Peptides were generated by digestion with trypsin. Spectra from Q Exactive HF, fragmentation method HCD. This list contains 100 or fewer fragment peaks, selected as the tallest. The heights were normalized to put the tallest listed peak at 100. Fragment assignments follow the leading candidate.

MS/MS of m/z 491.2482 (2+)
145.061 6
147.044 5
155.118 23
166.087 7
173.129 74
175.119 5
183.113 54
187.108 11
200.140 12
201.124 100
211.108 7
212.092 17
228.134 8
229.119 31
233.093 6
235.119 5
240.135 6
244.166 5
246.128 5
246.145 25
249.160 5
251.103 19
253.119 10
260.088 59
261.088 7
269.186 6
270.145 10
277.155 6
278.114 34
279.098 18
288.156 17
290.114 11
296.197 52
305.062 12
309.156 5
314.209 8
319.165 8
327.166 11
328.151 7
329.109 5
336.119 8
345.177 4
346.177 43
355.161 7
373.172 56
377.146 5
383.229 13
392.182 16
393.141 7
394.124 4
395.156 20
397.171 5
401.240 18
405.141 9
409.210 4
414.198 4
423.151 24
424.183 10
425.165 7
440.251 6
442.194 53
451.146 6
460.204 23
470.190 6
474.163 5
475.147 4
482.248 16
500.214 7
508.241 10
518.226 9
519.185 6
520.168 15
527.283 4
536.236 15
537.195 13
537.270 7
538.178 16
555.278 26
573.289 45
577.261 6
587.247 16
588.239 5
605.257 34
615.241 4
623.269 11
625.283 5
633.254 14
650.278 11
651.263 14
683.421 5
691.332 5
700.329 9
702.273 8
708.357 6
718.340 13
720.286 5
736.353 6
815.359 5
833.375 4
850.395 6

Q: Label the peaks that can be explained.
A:
246.145 y2 +NL
409.210 y3 +Y
201.124 b2 +LS
314.209 b3 +I
401.240 b4 +S
573.289 b6 +GD
736.353 b7 +Y
850.395 b8 +N
228.134 y2-H2O
229.119 y2-NH3
392.182 y3-NH3
650.278 y6-H2O
651.263 y6-NH3
183.113 b2-H2O
296.197 b3-H2O
383.229 b4-H2O
440.251 b5-H2O
555.278 b6-H2O
718.340 b7-H2O
833.375 b8-NH3
173.129 a2
708.357 a7
482.248 parent-H2O^2
260.088 int(SGD)
270.145 int(SIS-H2O)
288.156 int(SIS)
336.119 int(GDY)
345.177 int(SISG)
373.172 int(ISGD)
393.141 int(DYN)
423.151 int(SGDY)

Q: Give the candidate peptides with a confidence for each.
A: LSISGDYNL [99%]

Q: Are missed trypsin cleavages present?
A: It has none.